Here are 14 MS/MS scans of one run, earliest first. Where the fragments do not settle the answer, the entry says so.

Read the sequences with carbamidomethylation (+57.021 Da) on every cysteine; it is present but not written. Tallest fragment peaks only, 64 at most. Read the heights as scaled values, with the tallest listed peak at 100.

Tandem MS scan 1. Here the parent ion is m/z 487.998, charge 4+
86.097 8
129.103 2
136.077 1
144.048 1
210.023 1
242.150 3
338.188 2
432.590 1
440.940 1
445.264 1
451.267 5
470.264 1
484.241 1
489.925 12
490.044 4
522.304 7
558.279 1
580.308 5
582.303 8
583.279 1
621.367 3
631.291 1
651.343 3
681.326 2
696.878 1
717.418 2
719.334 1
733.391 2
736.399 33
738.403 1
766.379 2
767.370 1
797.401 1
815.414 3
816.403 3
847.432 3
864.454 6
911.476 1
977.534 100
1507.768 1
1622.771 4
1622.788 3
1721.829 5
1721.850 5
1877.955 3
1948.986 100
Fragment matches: 338.188 y2 +YR, 681.326 y5 +VDE, 696.878 y11^2, 1507.768 y12 +D, 1622.771 y13 +D, 1721.850 y14 +V, 1877.955 y16 +GV, 797.401 b15-18^2, 1948.986 precursor, 136.077 immonium Y
Best candidate: AGVVDDERVQAKVDEYR
Assignment confidence: high, 90%
Also possible: -
Protein match: 2-oxoglutarate dehydrogenase E1 component (sucA, A0A0D0T7V4) | Order not shown by the fragments: G2-V3, E7-K12, V13-E15, Y16-R17

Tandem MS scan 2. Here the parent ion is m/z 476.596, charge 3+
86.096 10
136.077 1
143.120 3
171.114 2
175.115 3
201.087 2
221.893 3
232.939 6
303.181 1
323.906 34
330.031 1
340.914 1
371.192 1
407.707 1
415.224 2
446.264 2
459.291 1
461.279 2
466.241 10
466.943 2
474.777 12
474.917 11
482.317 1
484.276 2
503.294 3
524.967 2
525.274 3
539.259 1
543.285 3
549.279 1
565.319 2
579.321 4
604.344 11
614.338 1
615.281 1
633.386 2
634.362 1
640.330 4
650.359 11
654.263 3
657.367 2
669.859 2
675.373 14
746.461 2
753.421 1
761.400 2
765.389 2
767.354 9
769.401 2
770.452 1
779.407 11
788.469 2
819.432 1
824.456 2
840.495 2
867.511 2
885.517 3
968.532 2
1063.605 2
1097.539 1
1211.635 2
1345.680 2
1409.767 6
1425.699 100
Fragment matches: 503.294 y4, 604.344 y5 +T, 675.373 y6 +A, 788.469 y7 +L, 885.517 y8 +P, 415.224 b4, 543.285 b5 +Q, 640.330 b6 +P, 753.421 b7 +L, 824.456 b8 +A, 657.367 y6-18, 770.452 y7-18, 867.511 y8-18, 525.274 b5-18, 86.096 immonium L/I
Best candidate: ATLEQPLATQTVR
Assignment confidence: high, 90%
Also possible: -
Order not shown by the fragments: A1-E4, Q10-R13

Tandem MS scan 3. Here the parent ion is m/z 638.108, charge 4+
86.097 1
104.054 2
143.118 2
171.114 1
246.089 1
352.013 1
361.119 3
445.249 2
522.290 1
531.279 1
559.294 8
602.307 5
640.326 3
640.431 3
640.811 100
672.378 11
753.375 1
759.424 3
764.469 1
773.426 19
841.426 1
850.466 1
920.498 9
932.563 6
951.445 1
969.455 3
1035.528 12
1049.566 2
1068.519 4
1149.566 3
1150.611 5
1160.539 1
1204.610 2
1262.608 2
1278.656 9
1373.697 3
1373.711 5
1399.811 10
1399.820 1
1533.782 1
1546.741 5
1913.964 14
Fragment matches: 764.469 y7, 932.563 y9 +PA, 1399.811 y14, 850.466 b8, 1049.566 b10 +QA, 1150.611 b11 +T
Best candidate: KPTVTPPEQATPVEAAPAPVAPKPR
Assignment confidence: low, 60%
Also possible: other (low, 40%)

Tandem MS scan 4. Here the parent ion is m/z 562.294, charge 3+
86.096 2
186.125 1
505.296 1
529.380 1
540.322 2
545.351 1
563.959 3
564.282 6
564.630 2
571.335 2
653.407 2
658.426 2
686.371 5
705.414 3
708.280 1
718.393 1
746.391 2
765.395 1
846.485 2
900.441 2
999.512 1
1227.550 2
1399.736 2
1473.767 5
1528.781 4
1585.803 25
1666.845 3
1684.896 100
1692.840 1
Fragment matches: 686.371 y6, 1399.736 y12, 1528.781 y13 +E, 1585.803 y14 +G, 999.512 b9, 86.096 immonium L/I
Best candidate: VGESLREVEPDDLVK
Assignment confidence: high, 90%
Also possible: -
Protein match: ATP-dependent Clp protease ATP-binding subunit ClpX (clpX, Q3K9X0) | Order not shown by the fragments: S4-E9, P10-K15

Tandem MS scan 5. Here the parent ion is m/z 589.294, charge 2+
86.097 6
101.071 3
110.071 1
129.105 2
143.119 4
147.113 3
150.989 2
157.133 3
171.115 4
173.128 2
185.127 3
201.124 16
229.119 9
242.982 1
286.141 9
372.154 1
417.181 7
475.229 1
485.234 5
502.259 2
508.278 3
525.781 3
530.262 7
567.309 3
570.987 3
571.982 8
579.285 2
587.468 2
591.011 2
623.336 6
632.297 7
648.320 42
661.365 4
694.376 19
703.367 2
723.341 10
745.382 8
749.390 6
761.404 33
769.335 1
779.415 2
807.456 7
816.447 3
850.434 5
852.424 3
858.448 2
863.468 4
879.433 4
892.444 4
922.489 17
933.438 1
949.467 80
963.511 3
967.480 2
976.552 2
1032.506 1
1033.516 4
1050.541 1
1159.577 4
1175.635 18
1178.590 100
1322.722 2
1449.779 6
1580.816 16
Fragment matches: 147.113 y1 +K, 648.320 y6, 761.404 y7 +I, 892.444 y8 +M, 949.467 y9 +G, 229.119 b2 +DI, 286.141 b3 +G, 417.181 b4 +M, 530.262 b5 +I, 201.124 a2, 86.097 immonium L/I
Best candidate: DIGMIGSEDLK
Assignment confidence: low, 60%
Also possible: DIGMISADDLK (low, 40%)

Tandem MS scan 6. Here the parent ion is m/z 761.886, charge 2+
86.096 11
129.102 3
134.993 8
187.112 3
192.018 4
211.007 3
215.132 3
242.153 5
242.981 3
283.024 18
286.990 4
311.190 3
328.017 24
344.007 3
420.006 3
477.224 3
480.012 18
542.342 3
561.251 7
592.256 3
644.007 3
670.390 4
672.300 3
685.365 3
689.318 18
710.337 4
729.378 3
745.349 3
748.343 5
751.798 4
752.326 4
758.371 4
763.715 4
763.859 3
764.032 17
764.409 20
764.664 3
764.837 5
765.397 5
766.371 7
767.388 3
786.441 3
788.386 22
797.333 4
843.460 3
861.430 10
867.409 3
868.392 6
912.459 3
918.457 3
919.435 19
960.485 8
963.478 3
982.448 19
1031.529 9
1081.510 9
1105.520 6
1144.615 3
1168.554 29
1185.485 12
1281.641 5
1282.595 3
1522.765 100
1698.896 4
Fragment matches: 766.371 y7, 867.409 y8 +T, 982.448 y9 +D, 1081.510 y10 +V, 1168.554 y11 +S, 1281.641 y12 +L, 242.153 b3 +AGL, 129.102 y1-18, 1522.765 precursor, 86.096 immonium L/I
Best candidate: AGLLSVDTGQYEAAK
Assignment confidence: high, 90%
Also possible: -
Order not shown by the fragments: A1-L3, G9-K15

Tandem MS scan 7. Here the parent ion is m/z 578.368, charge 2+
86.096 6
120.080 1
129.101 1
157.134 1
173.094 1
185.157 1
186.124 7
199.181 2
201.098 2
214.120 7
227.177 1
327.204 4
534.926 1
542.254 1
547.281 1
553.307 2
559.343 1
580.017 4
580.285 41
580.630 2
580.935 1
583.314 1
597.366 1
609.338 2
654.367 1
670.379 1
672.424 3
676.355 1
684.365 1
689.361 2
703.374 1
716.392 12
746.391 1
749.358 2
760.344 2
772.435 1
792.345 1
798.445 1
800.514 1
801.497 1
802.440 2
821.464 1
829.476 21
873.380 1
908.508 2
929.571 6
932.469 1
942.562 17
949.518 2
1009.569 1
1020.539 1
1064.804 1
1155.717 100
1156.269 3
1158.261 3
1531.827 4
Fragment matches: 559.343 y5, 672.424 y6 +I, 800.514 y7 +K, 929.571 y8 +E, 227.177 b2 +LI, 129.101 y1-18, 199.181 a2, 86.096 immonium L/I
Best candidate: LIEKIAELVK
Assignment confidence: high, 90%
Also possible: -
Protein match: DNA gyrase subunit A (gyrA, A0A423L5S0) | Order not shown by the fragments: A6-K10

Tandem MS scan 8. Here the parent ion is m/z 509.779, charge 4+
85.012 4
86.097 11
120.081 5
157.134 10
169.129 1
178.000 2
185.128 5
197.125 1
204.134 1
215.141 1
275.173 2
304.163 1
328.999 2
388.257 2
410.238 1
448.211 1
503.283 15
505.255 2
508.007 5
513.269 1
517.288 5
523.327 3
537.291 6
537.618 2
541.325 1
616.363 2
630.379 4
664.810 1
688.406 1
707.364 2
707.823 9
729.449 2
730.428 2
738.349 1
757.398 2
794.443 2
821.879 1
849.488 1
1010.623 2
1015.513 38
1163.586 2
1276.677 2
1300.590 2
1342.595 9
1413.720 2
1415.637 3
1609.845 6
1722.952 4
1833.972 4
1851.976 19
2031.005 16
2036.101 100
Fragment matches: 304.163 y2 +ER, 1163.586 y9, 1276.677 y10 +L, 1413.720 y11 +H, 707.364 y11^2, 1609.845 y13 +PV, 537.291 y13^3, 1722.952 y14 +L, 1851.976 y15 +E, 185.128 b2 +AL, 1833.972 y15-18, 157.134 a2, 2036.101 precursor, 86.097 immonium L/I, 120.081 immonium F
Best candidate: ALELPVHLANLFEREER
Assignment confidence: high, 90%
Also possible: -
Protein match: Threonine synthase (thrC, C3K1B7) | Order not shown by the fragments: A1-L2, P5-V6, A9-E15, E16-R17

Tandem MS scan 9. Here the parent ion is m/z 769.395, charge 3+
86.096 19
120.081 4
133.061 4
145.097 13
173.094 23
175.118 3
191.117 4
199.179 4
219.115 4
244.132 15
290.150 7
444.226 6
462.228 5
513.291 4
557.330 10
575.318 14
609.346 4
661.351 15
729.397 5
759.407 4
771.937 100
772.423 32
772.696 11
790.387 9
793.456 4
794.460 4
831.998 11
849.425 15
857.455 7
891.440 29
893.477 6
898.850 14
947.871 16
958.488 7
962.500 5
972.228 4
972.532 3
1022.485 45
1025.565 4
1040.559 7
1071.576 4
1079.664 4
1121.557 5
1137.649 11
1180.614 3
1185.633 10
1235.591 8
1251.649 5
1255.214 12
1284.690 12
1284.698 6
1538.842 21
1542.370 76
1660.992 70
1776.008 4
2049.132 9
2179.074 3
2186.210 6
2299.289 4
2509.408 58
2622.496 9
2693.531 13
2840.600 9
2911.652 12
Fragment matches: 661.351 y6, 790.387 y7 +E, 891.440 y8 +T, 1022.485 y9 +M, 1121.557 y10 +V, 1235.591 y11 +N, 857.455 b8, 958.488 b9 +T, 1071.576 b10 +L, 1185.633 b11 +N, 1284.698 b12 +V, 86.096 immonium L/I
Best candidate: LASQLTGWTLNVMTESDIQAK
Assignment confidence: high, 90%
Also possible: -
Protein match: Transcription termination/antitermination protein NusA (nusA, A0A5E6VJT4) | Order not shown by the fragments: L1-W8, S16-K21

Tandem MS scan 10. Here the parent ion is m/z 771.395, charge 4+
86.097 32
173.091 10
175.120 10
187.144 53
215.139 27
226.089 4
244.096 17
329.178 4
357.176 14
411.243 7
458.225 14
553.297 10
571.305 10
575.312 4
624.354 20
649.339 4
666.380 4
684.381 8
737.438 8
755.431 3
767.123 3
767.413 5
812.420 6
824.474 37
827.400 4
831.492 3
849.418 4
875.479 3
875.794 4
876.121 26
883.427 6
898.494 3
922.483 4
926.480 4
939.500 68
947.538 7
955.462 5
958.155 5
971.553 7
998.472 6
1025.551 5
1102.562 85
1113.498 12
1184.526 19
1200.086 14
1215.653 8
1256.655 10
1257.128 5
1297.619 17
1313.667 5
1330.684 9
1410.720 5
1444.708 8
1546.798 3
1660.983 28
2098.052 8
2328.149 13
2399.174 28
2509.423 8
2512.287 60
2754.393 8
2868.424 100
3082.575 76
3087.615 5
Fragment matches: 175.120 y1 +R, 411.243 y3 +VH, 624.354 y5 +NV, 737.438 y6 +L, 824.474 y7 +S, 939.500 y8 +D, 1102.562 y9 +Y, 1215.653 y10 +I, 1330.684 y11 +D, 1444.708 y12 +N, 2098.052 y18, 2328.149 y20 +DD, 2399.174 y21 +A, 1200.086 y21^2, 2512.287 y22 +L, 1256.655 y22^2, 875.794 y23^3 +L, 2754.393 y24 +E, 2868.424 y25 +N, 215.139 b2 +TL, 329.178 b3 +N, 458.225 b4 +E, 571.305 b5 +L, 684.381 b6 +L, 755.431 b7 +A, 922.483 y8-17, 1313.667 y11-17, 553.297 b5-18, 666.380 b6-18, 187.144 a2, 767.123 precursor-17^4, 3082.575 precursor, 357.176 internal LNE, 86.097 immonium L/I
Best candidate: TLNELLADDAGRQQLNDIYDSLNVVHR
Assignment confidence: moderate, 70%
Also possible: TLNELLADDAGRQQLNDLYDSLNVVHR (very low, 25%)

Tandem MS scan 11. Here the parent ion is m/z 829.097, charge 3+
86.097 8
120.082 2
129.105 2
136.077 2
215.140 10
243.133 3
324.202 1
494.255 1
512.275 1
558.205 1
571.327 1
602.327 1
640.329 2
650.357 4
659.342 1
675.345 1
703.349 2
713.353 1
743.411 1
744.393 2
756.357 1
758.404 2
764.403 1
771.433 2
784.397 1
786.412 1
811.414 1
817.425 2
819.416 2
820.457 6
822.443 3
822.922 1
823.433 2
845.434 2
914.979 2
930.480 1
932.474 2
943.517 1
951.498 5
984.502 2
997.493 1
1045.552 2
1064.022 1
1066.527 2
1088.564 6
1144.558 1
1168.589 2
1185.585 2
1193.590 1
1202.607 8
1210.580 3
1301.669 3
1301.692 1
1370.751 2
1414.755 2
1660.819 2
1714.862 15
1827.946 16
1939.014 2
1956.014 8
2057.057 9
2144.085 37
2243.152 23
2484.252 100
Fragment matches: 650.357 y5, 820.457 y7 +GI, 951.498 y8 +M, 1088.564 y9 +H, 1202.607 y10 +N, 1301.669 y11 +V, 1414.755 y12 +L, 1714.862 y15 +AND, 1827.946 y16 +I, 1956.014 y17 +Q, 2057.057 y18 +T, 2144.085 y19 +S, 2243.152 y20 +V, 243.133 b2 +EI, 1185.585 y10-17, 1064.022 y19-17^2, 512.275 b5-18, 640.329 b6-18, 215.140 a2, 86.097 immonium L/I, 120.082 immonium F
Best candidate: EIVSTQIANDLVNHMGITFVQR
Assignment confidence: very high, 99%
Also possible: -
Order not shown by the fragments: E1-I2, A8-D10, G16-I17, T18-R22

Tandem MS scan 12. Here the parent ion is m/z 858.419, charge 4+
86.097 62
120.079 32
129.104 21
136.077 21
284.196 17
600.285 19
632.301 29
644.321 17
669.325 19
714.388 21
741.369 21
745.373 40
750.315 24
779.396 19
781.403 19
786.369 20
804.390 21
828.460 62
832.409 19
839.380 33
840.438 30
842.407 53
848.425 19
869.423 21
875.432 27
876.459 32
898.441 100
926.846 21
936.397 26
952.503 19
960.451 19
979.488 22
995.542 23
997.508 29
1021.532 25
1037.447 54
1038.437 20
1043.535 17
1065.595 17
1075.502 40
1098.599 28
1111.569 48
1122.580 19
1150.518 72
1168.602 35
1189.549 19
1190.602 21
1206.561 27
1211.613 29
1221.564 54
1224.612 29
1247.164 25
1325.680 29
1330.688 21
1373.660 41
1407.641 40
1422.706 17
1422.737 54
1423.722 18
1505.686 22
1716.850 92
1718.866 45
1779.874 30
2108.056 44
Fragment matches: 741.369 y6, 869.423 y7 +Q, 1224.612 y11, 1325.680 y12 +T, 1422.737 y13 +P, 842.407 y15^2 +TC, 898.441 y24^3, 875.432 b6, 1075.502 b8 +EA, 1373.660 b11 +LNA, 1189.549 b20^2, 86.097 immonium L/I, 120.079 immonium F, 136.077 immonium Y
Best candidate: LFQWYHEALNAFLNTCPTGNALQHQFGPR
Assignment confidence: high, 90%
Also possible: -
Protein match: RNA polymerase-associated protein RapA (rapA, Q3KGV8) | Order not shown by the fragments: L1-Y5, E7-A8, L9-A11, F12-N14, T15-C16, G19-N20, A21-L22, H24-R29

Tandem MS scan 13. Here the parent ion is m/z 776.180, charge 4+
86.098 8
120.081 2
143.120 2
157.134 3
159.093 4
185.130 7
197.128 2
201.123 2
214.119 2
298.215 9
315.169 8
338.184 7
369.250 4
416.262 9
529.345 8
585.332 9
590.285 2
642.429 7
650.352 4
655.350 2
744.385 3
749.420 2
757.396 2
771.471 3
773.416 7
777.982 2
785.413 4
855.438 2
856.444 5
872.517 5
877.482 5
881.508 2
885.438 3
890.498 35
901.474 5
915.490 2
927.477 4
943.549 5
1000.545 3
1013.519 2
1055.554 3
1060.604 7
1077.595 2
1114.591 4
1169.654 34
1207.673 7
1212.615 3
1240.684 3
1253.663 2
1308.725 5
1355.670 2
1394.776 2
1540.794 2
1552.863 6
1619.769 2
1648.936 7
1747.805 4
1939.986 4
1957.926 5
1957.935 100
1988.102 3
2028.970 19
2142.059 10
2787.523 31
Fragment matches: 890.498 y7, 1060.604 y9 +GI, 1207.673 y10 +F, 1308.725 y11 +T, 1648.936 y15, 881.508 y16^2 +I, 1988.102 y18 +PE, 2787.523 y25, 214.119 b3 +GGV, 315.169 b4 +T, 1000.545 b10, 1114.591 b11 +N, 872.517 y16-18^2, 86.098 immonium L/I, 120.081 immonium F
Best candidate: GGVTPVVFDKNPEIGGLLTFGIPEFKLEK
Assignment confidence: high, 90%
Also possible: -
Order not shown by the fragments: G1-V3, P5-K10, P12-E13, G15-L18, G21-I22, P23-K29

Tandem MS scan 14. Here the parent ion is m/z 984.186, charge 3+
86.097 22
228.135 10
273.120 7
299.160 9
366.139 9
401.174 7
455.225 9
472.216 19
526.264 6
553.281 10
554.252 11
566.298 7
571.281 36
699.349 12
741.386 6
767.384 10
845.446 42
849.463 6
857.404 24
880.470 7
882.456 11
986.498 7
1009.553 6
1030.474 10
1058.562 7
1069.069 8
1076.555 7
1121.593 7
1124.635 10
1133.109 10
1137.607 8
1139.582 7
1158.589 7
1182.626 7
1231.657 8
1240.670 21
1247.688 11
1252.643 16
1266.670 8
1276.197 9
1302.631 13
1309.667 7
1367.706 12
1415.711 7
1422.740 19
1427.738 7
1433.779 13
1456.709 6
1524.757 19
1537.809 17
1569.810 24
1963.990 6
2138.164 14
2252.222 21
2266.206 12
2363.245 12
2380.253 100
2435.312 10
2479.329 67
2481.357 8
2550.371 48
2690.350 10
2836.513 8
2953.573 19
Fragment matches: 882.456 y9, 1367.706 y13, 1537.809 y15 +GL, 2138.164 y20, 2252.222 y21 +N, 2380.253 y22 +Q, 2479.329 y23 +V, 2550.371 y24 +A, 273.120 b4, 401.174 b5 +Q, 472.216 b6 +A, 571.281 b7 +V, 699.349 b8 +Q, 1266.670 b13, 2363.245 y22-17, 1231.657 y23-17^2, 553.281 b7-18, 554.252 b7-17, 228.135 internal VQ, 86.097 immonium L/I
Best candidate: GASGQAVQNLNILFGLDEKLGLSHAGMLP
Assignment confidence: high, 90%
Also possible: -
Protein match: N-acetyl-gamma-glutamyl-phosphate reductase (argC, A0A5E7S1Y3) | Order not shown by the fragments: G1-G4, L10-L13, G15-L16, D17-L20, G21-P29

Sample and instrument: organism=Pseudomonas fluorescens. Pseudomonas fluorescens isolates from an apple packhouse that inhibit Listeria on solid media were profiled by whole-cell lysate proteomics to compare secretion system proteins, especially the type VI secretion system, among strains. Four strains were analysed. Experimental condition: material: cells; medium: BHI broth; time: 24 h growth; extract: whole-cell lysate, tryptic digest. The digesting enzyme was trypsin. Mass spectrometer used: TripleTOF 6600.